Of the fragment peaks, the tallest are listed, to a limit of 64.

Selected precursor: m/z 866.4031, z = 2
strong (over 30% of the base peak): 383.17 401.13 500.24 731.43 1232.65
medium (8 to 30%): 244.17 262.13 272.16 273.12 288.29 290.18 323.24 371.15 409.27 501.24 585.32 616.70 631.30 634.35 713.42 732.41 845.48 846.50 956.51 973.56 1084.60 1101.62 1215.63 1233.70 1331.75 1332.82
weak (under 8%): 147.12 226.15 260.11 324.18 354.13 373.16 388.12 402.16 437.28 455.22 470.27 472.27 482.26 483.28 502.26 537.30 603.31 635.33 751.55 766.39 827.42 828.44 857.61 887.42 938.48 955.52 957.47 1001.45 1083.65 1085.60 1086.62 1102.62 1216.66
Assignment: (fo)-EDQVMQQNPPKFDK, fairly confident
Molecular formula: C74H114N20O26S; Theoretical neutral mass: 1730.7934 Da; Mass error: -1.0 ppm; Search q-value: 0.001; Protein: Myosin-7 (MYH7, P12883); Species: Homo sapiens; Precursor neutral mass: 1730.792 Da; Order not fixed by the main ion series: E1-D2
Peak annotations: 147.12 y1+ | 244.17 y2-H2O+ | 262.13 y2+ | 273.12 b2+ | 373.16 a3+ | 383.17 b3-H2O+ | 401.13 b3+ | 402.16 b3+ isotope | 409.27 y3+ | 472.27 a4+ | 482.26 b4-H2O+ | 483.28 b4-NH3+ | 500.24 b4+ | 501.24 b4+ isotope | 537.30 y4+ | 603.31 a5+ | 616.70 y10++ | 631.30 b5+ | 634.35 y5+ | 635.33 y5+ isotope | 713.42 y6-H2O+ | 731.43 y6+ | 732.41 y6+ isotope | 827.42 y7-H2O+ | 828.44 y7-NH3+ | 845.48 y7+ | 846.50 y7+ isotope | 857.61 precursor-H2O++ | 887.42 b7+ | 955.52 y8-H2O+ | 956.51 y8-NH3+ | 957.47 y8-NH3+ isotope | 973.56 y8+ | 1001.45 b8+ | 1083.65 y9-H2O+ | 1084.60 y9-NH3+ | 1085.60 y9-NH3+ isotope | 1101.62 y9+ | 1102.62 y9+ isotope | 1215.63 y10-NH3+ | 1216.66 y10-NH3+ isotope | 1232.65 y10+ | 1233.70 y10+ isotope | 1331.75 y11+ | 1332.82 y11+ isotope

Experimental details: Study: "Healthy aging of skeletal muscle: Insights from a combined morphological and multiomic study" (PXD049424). The sample is from Homo sapiens. The proteins had been digested by trypsin. Acquired on Orbitrap Fusion Lumos with HCD. Fragment masses are of low resolution, good to about 0.5 m/z.